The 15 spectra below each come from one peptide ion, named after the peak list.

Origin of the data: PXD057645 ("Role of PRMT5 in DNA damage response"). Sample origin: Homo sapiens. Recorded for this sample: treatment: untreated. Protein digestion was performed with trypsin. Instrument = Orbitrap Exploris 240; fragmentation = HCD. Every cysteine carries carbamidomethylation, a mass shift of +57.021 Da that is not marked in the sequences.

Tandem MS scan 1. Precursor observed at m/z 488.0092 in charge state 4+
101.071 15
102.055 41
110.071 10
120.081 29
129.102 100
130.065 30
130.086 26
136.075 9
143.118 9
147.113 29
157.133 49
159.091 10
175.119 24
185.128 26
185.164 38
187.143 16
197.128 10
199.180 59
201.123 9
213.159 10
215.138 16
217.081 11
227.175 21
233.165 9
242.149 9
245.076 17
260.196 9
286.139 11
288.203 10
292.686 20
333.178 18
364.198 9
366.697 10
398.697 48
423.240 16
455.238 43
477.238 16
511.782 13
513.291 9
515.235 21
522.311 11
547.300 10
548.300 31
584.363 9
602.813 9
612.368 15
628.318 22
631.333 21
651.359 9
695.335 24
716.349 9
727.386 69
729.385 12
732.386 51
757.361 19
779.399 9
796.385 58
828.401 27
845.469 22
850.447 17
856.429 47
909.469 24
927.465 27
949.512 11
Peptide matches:
- VIRGWDEALLTM(ox)SKGEK: 0.99
Protein: Peptidyl-prolyl cis-trans isomerase FKBP3 (FKBP3, Q00688)
Residues: 171-187
Neutral mass: 1948.008 Da
Marked peaks:
* 147.113 = y1
* 333.178 = y3
* 548.300 = y5
* 695.335 = y6
* 796.385 = y7
* 398.697 = y7++
* 909.469 = y8
* 455.238 = y8++
* 511.782 = y9++
* 547.300 = y10++
* 213.159 = b2
* 727.386 = b6
* 364.198 = b6++
* 856.429 = b7
* 927.465 = b8
* 129.102 = y1-H2O
* 130.086 = y1-NH3
* 732.386 = y7-CH4SO
* 366.697 = y7-CH4SO++
* 845.469 = y8-CH4SO
* 423.240 = y8-CH4SO++
* 602.813 = y11-H2O++
* 185.164 = a2
* 513.291 = internal IRGW
* 515.235 = internal RGWD
* 102.055 = E immonium
* 159.091 = W immonium

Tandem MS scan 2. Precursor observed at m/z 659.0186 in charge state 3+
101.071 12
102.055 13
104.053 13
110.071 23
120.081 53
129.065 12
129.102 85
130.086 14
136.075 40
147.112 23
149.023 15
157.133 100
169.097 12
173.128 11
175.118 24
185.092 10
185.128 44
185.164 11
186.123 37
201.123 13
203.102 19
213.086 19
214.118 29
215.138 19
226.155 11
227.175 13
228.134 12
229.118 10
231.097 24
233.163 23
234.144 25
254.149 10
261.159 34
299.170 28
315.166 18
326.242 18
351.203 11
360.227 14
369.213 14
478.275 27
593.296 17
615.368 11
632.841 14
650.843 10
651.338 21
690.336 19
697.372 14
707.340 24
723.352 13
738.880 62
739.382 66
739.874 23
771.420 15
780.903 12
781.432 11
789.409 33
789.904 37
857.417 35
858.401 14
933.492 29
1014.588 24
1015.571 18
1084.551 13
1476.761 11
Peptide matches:
- ALNVTPDYSPKAEELLSK: 0.90
Protein: Tetratricopeptide repeat protein 5 (TTC5, Q8N0Z6)
Residues: 77-94
Neutral mass: 1974.034 Da
Marked peaks:
* 147.112 = y1
* 234.144 = y2
* 1014.588 = y9
* 632.841 = y11++
* 1476.761 = y13
* 738.880 = y13++
* 789.409 = y14++
* 185.128 = b2
* 299.170 = b3
* 129.102 = y1-H2O
* 130.086 = y1-NH3
* 771.420 = y7-H2O
* 157.133 = a2
* 315.166 = internal NVT
* 102.055 = E immonium
* 136.075 = Y immonium
* 739.382 = y13++ 13C
* 789.904 = y14++ 13C

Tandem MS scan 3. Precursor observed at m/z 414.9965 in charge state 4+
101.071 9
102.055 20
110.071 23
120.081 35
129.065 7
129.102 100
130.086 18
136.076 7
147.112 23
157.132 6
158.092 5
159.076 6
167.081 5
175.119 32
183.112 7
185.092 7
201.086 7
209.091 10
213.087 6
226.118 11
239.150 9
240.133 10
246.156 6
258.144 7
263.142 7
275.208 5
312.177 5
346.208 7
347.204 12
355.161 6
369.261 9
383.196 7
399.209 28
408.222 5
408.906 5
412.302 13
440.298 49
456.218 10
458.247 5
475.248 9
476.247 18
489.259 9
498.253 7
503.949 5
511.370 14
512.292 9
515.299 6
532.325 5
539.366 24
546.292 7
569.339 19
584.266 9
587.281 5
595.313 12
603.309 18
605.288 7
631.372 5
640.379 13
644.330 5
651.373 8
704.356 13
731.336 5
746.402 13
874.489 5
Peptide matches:
- INKLNSIKDVEQKK: 0.90
Protein: ATP-binding cassette sub-family E member 1 (ABCE1, P61221)
Residues: 577-590
Neutral mass: 1655.957 Da
Marked peaks:
* 147.112 = y1
* 275.208 = y2
* 631.372 = y5
* 746.402 = y6
* 874.489 = y7
* 651.373 = y11++
* 515.299 = y13+++
* 129.102 = y1-H2O
* 130.086 = y1-NH3
* 258.144 = y4-NH3++
* 101.071 = Q immonium
* 102.055 = E immonium

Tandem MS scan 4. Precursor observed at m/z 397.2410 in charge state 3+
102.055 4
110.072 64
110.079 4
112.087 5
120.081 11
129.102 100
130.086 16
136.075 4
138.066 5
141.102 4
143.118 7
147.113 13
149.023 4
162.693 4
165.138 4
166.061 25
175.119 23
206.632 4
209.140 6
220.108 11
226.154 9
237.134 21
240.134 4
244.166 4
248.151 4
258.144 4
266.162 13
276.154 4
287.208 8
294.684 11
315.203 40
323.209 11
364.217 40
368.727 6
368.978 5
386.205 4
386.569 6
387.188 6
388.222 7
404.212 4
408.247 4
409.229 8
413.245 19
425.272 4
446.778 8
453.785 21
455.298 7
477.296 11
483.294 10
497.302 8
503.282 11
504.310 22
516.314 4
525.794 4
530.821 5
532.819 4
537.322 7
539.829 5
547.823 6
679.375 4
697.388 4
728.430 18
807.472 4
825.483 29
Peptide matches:
- VHKPPKVQEK: 0.99
Protein: Alpha-actinin-4 (ACTN4, O43707)
Residues: 341-350
Neutral mass: 1188.701 Da
Marked peaks:
* 147.113 = y1
* 276.154 = y2
* 404.212 = y3
* 503.282 = y4
* 728.430 = y6
* 825.483 = y7
* 413.245 = y7++
* 477.296 = y8++
* 364.217 = y9+++
* 237.134 = b2
* 129.102 = y1-H2O
* 130.086 = y1-NH3
* 258.144 = y2-H2O
* 386.205 = y3-H2O
* 387.188 = y3-NH3
* 807.472 = y7-H2O
* 209.140 = a2
* 323.209 = internal KPP
* 679.375 = internal PPKVQE
* 102.055 = E immonium
* 110.072 = H immonium

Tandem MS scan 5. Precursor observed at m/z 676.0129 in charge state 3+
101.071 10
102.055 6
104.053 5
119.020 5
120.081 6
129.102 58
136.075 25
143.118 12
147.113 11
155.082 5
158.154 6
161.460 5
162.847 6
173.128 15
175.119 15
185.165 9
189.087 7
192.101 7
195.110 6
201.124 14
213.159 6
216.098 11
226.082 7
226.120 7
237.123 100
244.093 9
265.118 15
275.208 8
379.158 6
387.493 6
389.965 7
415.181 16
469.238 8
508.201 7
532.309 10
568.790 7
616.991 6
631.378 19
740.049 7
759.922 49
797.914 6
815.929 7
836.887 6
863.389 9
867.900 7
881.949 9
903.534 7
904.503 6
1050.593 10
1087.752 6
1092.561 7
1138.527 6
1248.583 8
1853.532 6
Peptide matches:
- TYNEPGSQVFKDANSIKK: 0.90
Protein: Protein polybromo-1 (PBRM1, Q86U86)
Residues: 261-278
Neutral mass: 2025.017 Da
Marked peaks:
* 147.113 = y1
* 275.208 = y2
* 903.534 = y8
* 1050.593 = y9
* 759.922 = y14++
* 265.118 = b2
* 379.158 = b3
* 508.201 = b4
* 129.102 = y1-H2O
* 815.929 = y15-NH3++
* 867.900 = b16-NH3++
* 237.123 = a2
* 155.082 = internal PG
* 173.128 = internal SI-CO
* 201.124 = internal SI
* 216.098 = internal SQ
* 226.082 = internal NE-H2O
* 244.093 = internal NE
* 469.238 = internal PGSQV
* 101.071 = Q immonium
* 102.055 = E immonium
* 120.081 = F immonium
* 136.075 = Y immonium

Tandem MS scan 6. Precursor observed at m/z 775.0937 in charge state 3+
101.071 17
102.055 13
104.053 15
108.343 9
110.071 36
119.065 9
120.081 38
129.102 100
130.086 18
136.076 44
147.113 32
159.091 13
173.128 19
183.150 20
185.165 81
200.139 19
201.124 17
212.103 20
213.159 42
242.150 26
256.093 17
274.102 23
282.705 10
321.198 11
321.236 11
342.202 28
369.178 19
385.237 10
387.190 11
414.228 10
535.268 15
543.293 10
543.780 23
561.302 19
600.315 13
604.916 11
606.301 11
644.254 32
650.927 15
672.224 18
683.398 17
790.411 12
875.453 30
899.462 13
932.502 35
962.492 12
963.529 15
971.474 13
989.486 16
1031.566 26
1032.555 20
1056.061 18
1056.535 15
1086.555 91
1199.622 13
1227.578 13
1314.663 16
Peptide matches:
- LVGQGASAVLLDLPNSGGEAQAKK: 0.90
Protein: 3-hydroxyacyl-CoA dehydrogenase type-2 (HSD17B10, Q99714)
Residues: 30-53
Neutral mass: 2322.259 Da
Marked peaks:
* 147.113 = y1
* 875.453 = y9
* 989.486 = y10
* 1086.555 = y11
* 543.780 = y11++
* 1199.622 = y12
* 600.315 = y12++
* 1314.663 = y13
* 963.529 = y20++
* 1056.061 = y22++
* 213.159 = b2
* 129.102 = y1-H2O
* 130.086 = y1-NH3
* 971.474 = y10-H2O
* 535.268 = y11-NH3++
* 185.165 = a2
* 342.202 = internal LLD
* 101.071 = Q immonium
* 102.055 = E immonium

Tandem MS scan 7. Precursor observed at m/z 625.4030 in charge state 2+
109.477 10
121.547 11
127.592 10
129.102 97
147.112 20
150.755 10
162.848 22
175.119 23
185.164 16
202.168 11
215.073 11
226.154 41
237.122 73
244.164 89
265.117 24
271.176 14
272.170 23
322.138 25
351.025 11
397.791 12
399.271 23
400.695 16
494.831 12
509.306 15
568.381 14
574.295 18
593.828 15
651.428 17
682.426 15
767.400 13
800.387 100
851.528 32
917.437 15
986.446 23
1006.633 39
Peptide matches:
- KAAKPSVPKVPK: 0.90
Protein: Histone H1.10 (H1-10, Q92522)
Residues: 199-210
Neutral mass: 1248.791 Da
Marked peaks:
* 147.112 = y1
* 244.164 = y2
* 568.381 = y5
* 851.528 = y8
* 271.176 = b3
* 399.271 = b4
* 682.426 = b7
* 1006.633 = b10
* 129.102 = y1-H2O
* 226.154 = y2-H2O
* 509.306 = internal PSVPK

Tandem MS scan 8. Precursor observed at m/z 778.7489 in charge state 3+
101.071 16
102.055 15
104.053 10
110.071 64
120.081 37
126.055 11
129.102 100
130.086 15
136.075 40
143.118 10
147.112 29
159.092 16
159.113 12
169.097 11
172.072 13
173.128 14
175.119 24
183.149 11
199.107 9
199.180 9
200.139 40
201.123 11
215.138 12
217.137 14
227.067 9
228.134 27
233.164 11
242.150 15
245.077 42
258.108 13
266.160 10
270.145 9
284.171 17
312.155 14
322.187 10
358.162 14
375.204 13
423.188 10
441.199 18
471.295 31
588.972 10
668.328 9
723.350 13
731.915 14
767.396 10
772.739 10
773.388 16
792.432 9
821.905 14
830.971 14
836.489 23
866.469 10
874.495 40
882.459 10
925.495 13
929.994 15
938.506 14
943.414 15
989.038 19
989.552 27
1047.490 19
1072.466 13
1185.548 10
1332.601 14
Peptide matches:
- EDITQSAQHALRLAAFGQLHK: 0.90
Protein: Interleukin enhancer-binding factor 3 (ILF3, Q12906)
Residues: 312-332
Neutral mass: 2333.225 Da
Marked peaks:
* 147.112 = y1
* 284.171 = y2
* 830.971 = y15++
* 874.495 = y16++
* 938.506 = y17++
* 989.038 = y18++
* 245.077 = b2
* 358.162 = b3
* 129.102 = y1-H2O
* 130.086 = y1-NH3
* 266.160 = y2-H2O
* 929.994 = y17-NH3++
* 227.067 = b2-H2O
* 441.199 = b4-H2O
* 102.055 = a1
* 772.739 = p-H2O+++
* 322.187 = internal HAL
* 101.071 = Q immonium
* 110.071 = H immonium
* 120.081 = F immonium

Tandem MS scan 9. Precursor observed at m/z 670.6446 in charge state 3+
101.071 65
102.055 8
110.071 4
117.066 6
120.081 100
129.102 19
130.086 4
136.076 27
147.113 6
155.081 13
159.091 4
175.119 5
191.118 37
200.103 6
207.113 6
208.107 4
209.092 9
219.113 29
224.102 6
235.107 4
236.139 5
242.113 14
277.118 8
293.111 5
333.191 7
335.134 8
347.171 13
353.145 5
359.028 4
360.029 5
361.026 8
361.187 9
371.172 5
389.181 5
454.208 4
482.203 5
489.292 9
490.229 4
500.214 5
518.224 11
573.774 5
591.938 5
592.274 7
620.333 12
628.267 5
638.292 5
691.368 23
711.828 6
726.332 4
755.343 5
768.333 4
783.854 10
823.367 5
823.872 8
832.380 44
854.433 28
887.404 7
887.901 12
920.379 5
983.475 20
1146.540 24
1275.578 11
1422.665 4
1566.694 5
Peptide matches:
- FAQPGSFEYEYAMRWK: 0.99
Protein: Non-POU domain-containing octamer-binding protein (NONO, Q15233)
Residues: 257-272
Neutral mass: 2008.912 Da
Marked peaks:
* 147.113 = y1
* 333.191 = y2
* 489.292 = y3
* 620.333 = y4
* 691.368 = y5
* 854.433 = y6
* 983.475 = y7
* 1146.540 = y8
* 573.774 = y8++
* 1275.578 = y9
* 638.292 = y9++
* 711.828 = y10++
* 755.343 = y11++
* 1566.694 = y12
* 783.854 = y12++
* 832.380 = y13++
* 219.113 = b2
* 347.171 = b3
* 129.102 = y1-H2O
* 130.086 = y1-NH3
* 823.872 = y13-NH3++
* 887.404 = y14-H2O++
* 887.901 = y14-NH3++
* 191.118 = a2
* 155.081 = internal PG
* 200.103 = internal AQ
* 207.113 = internal SF-CO
* 224.102 = internal PGS-H2O
* 235.107 = internal SF
* 242.113 = internal PGS
* 277.118 = internal FE
* 293.111 = internal EY
* 389.181 = internal PGSF
* 518.224 = internal PGSFE
* 101.071 = Q immonium
* 102.055 = E immonium
* 120.081 = F immonium
* 136.076 = Y immonium
* 159.091 = W immonium

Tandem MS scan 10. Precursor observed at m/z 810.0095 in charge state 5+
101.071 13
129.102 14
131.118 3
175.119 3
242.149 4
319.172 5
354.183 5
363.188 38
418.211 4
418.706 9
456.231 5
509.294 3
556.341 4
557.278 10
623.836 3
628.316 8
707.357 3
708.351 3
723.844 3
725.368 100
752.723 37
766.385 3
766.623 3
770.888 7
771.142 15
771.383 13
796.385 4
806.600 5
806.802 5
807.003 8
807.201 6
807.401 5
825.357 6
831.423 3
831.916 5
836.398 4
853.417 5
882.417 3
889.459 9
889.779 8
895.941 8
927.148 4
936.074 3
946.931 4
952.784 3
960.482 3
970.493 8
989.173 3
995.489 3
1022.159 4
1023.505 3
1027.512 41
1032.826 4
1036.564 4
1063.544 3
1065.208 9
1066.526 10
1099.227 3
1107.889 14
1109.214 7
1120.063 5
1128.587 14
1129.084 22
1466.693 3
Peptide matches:
- VKTDRPLPENPYHSRPRPDPSPEIEGDLQPATHGSR: 0.90
Protein: NADH dehydrogenase [ubiquinone] 1 alpha subcomplex subunit 8 (NDUFA8, P51970)
Residues: 131-166
Neutral mass: 4045.011 Da
Marked peaks:
* 175.119 = y1
* 319.172 = y3
* 456.231 = y4
* 557.278 = y5
* 628.316 = y6
* 725.368 = y7
* 363.188 = y7++
* 853.417 = y8
* 895.941 = y17++
* 1128.587 = b19++
* 752.723 = b19+++
* 889.459 = b23+++
* 927.148 = b24+++
* 989.173 = b26+++
* 1027.512 = b27+++
* 1065.208 = b28+++
* 1107.889 = b29+++
* 707.357 = y7-H2O
* 708.351 = y7-NH3
* 354.183 = y7-H2O++
* 836.398 = y8-NH3
* 418.211 = y8-H2O++
* 418.706 = y8-NH3++
* 1120.063 = b19-NH3++
* 806.600 = p-NH3^5
* 242.149 = internal LQ
* 101.071 = Q immonium
* 806.802 = p-NH3^5 13C
* 807.003 = p-NH3^5 13C2
* 807.201 = p-NH3^5 13C3
* 1129.084 = b19++ 13C

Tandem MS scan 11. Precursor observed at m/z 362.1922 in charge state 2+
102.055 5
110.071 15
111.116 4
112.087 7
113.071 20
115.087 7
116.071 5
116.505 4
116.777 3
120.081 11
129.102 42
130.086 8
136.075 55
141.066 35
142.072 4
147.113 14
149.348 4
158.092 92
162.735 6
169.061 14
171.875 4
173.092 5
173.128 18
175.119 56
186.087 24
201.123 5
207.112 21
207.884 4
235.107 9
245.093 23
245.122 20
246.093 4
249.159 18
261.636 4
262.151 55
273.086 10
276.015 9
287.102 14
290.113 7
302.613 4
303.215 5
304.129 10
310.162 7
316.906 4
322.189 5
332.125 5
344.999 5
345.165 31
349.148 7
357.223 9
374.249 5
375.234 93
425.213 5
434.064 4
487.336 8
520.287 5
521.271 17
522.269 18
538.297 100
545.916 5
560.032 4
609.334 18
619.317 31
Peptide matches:
- GGAYSLR: 0.90
Protein: Angiopoietin-related protein 6 (ANGPTL6, Q8NI99)
Residues: 453-459
Neutral mass: 722.370 Da
Marked peaks:
* 175.119 = y1
* 375.234 = y3
* 538.297 = y4
* 609.334 = y5
* 186.087 = b3
* 349.148 = b4
* 357.223 = y3-H2O
* 520.287 = y4-H2O
* 521.271 = y4-NH3
* 158.092 = a3
* 173.128 = internal SL-CO
* 201.123 = internal SL
* 207.112 = internal AY-CO
* 235.107 = internal AY
* 112.087 = R-NH3 immonium
* 136.075 = Y immonium

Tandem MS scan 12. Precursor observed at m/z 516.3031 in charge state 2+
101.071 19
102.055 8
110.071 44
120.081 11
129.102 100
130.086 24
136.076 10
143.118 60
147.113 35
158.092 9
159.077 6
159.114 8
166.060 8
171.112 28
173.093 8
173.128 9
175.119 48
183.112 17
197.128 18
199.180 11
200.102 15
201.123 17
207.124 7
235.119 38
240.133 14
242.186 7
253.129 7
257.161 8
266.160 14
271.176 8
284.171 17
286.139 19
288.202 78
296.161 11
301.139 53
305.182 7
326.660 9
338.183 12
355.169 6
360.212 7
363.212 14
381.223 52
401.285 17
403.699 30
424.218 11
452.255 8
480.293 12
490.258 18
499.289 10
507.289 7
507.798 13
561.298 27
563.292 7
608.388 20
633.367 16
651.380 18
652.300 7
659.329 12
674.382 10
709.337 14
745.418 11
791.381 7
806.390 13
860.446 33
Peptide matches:
- (pyro)-QLAQKVPHK: 0.99
Protein: U5 small nuclear ribonucleoprotein 200 kDa helicase (SNRNP200, O75643)
Residues: 1870-1878
Neutral mass: 1030.592 Da
Marked peaks:
* 147.113 = y1
* 284.171 = y2
* 381.223 = y3
* 480.293 = y4
* 608.388 = y5
* 296.161 = b3
* 424.218 = b4
* 651.380 = b6
* 129.102 = y1-H2O
* 130.086 = y1-NH3
* 266.160 = y2-H2O
* 363.212 = y3-H2O
* 360.212 = y6-NH3++
* 633.367 = b6-H2O
* 197.128 = a2
* 101.071 = Q immonium
* 110.071 = H immonium

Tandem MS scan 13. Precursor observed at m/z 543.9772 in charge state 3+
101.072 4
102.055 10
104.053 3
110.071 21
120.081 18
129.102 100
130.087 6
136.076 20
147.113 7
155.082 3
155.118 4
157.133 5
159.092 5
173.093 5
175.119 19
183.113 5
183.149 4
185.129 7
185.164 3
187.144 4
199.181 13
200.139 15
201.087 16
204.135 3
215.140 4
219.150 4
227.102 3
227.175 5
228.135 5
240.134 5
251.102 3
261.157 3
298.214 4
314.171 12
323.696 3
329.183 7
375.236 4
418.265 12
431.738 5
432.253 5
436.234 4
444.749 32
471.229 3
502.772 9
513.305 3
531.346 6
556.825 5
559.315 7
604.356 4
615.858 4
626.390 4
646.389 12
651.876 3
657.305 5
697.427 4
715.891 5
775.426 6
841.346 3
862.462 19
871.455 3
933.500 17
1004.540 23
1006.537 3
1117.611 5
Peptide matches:
- AKEALIAASETLKER: 0.99
Protein: Structural maintenance of chromosomes protein 4 (SMC4, Q9NTJ3)
Residues: 523-537
Neutral mass: 1628.910 Da
Marked peaks:
* 175.119 = y1
* 432.253 = y3
* 646.389 = y5
* 323.696 = y5++
* 775.426 = y6
* 862.462 = y7
* 431.738 = y7++
* 933.500 = y8
* 1004.540 = y9
* 502.772 = y9++
* 1117.611 = y10
* 559.315 = y10++
* 615.858 = y11++
* 715.891 = y13++
* 200.139 = b2
* 329.183 = b3
* 513.305 = b5
* 626.390 = b6
* 697.427 = b7
* 183.113 = b2-NH3
* 298.214 = internal ALI
* 314.171 = internal EAL
* 102.055 = E immonium

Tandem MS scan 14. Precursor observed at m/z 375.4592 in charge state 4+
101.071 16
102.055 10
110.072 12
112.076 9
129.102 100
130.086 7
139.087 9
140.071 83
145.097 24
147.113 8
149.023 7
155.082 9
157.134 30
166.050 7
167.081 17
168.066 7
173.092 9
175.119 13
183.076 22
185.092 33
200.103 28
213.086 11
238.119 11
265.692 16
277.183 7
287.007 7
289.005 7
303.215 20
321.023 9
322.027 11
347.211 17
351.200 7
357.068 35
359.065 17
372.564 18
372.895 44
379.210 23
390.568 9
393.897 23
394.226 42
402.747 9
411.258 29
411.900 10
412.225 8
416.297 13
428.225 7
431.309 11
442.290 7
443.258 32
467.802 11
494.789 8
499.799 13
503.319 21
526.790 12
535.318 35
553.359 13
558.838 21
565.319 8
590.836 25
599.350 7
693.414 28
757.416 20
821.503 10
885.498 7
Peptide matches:
- ETAQAIKGM(ox)HIRK: 0.99
Protein: Large ribosomal subunit protein uL22 (RPL17, P18621)
Residues: 31-43
Neutral mass: 1497.808 Da
Marked peaks:
* 147.113 = y1
* 303.215 = y2
* 416.297 = y3
* 553.359 = y4
* 277.183 = y4++
* 757.416 = y6
* 379.210 = y6++
* 885.498 = y7
* 443.258 = y7++
* 499.799 = y8++
* 535.318 = y9++
* 599.350 = y10++
* 129.102 = y1-H2O
* 130.086 = y1-NH3
* 693.414 = y6-CH4SO
* 347.211 = y6-CH4SO++
* 411.258 = y7-CH4SO++
* 467.802 = y8-CH4SO++
* 503.319 = y9-CH4SO++
* 590.836 = y10-NH3++
* 213.086 = b2-H2O
* 102.055 = a1
* 101.071 = Q immonium
* 110.072 = H immonium

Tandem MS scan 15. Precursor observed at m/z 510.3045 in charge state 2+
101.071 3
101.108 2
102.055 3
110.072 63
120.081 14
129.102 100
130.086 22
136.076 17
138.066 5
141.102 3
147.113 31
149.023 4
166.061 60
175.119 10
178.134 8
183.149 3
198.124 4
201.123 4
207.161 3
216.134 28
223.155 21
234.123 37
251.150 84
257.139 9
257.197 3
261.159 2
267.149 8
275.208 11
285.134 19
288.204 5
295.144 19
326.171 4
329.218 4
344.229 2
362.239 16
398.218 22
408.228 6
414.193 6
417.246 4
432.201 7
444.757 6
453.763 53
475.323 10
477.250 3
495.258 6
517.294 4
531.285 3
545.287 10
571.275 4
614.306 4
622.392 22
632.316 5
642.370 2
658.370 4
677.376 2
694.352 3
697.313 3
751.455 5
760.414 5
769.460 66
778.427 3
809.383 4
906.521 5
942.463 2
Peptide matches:
- IHFFLSKK: 0.99
Protein: Protein DEK (DEK, P35659)
Residues: 94-101
Neutral mass: 1018.594 Da
Marked peaks:
* 147.113 = y1
* 275.208 = y2
* 362.239 = y3
* 475.323 = y4
* 622.392 = y5
* 769.460 = y6
* 906.521 = y7
* 453.763 = y7++
* 251.150 = b2
* 398.218 = b3
* 545.287 = b4
* 658.370 = b5
* 129.102 = y1-H2O
* 130.086 = y1-NH3
* 257.197 = y2-H2O
* 344.229 = y3-H2O
* 751.455 = y6-H2O
* 444.757 = y7-H2O++
* 223.155 = a2
* 517.294 = a4
* 198.124 = internal SK-H2O
* 201.123 = internal LS
* 216.134 = internal SK
* 257.139 = internal HF-CO
* 261.159 = internal FL
* 267.149 = internal FF-CO
* 285.134 = internal HF
* 295.144 = internal FF
* 329.218 = internal LSK
* 408.228 = internal FFL
* 432.201 = internal HFF
* 495.258 = internal FFLS
* 101.108 = K immonium
* 110.072 = H immonium
* 120.081 = F immonium